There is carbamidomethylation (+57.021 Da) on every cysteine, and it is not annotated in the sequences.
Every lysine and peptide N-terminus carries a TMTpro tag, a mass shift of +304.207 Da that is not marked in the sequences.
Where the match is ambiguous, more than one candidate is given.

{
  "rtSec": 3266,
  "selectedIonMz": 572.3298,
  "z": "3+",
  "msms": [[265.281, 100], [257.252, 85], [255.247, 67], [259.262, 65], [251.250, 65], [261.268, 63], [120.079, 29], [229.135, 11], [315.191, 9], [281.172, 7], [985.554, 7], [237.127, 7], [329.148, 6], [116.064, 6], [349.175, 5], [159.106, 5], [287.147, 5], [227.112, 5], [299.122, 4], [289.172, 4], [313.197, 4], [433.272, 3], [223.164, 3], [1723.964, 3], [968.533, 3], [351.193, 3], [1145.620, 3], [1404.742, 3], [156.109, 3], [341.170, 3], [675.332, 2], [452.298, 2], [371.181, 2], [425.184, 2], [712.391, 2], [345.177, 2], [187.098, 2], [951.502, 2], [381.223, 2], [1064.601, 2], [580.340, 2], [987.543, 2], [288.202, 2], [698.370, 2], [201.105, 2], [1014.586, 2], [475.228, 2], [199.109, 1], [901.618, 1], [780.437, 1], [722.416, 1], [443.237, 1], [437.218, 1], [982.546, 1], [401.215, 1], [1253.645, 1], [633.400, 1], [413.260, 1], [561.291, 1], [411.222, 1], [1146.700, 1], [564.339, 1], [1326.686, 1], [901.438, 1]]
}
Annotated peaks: 120.08 (imm. F) | 433.27 (b1) | 1064.60 (y6) | 580.34 (b2) | 722.42 (b4)
Ranking:
- QFAAQEEKR	good
PTMs: only the fixed ones
Monoisotopic mass: 1713.9659 Da
Error: +1.0 ppm
Matched intensity: 6%
Backbone bonds with an ion: 4 of 8
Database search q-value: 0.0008
Stretches of unproven order: Q5-R9

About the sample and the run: The sample originates from Cricetulus griseus. Recorded for this sample: run type: fraction series; strain: CHO-K1 GS; material: cells; extract: tryptic peptides, high pH reversed-phase fraction; fraction: fraction 3. Digestion enzyme: trypsin. The instrument used was timsTOF Pro.